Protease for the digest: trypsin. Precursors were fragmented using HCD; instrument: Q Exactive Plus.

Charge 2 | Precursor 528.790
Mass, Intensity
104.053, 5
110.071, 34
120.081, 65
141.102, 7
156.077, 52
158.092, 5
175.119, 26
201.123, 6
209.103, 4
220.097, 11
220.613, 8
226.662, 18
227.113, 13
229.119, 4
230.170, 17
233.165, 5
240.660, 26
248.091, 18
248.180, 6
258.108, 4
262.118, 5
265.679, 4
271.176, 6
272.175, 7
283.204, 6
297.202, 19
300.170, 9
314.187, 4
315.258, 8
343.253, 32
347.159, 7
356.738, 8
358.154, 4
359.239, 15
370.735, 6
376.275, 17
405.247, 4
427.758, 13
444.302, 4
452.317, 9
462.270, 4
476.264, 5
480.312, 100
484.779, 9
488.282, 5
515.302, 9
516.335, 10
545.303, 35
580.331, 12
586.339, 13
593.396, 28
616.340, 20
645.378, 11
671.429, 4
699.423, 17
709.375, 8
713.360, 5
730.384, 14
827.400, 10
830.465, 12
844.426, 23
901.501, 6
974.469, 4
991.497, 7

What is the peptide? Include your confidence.
- [TMT6plex]-GLDAIMAH (fairly confident)

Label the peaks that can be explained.
104.053 → M immonium
110.071 → H immonium
156.077 → y1
209.103 → y2-H2O
227.113 → y2
230.170 → cleaved tag
358.154 → y3
515.302 → b3
586.339 → b4
671.429 → a5
699.423 → b5
830.465 → b6
901.501 → b7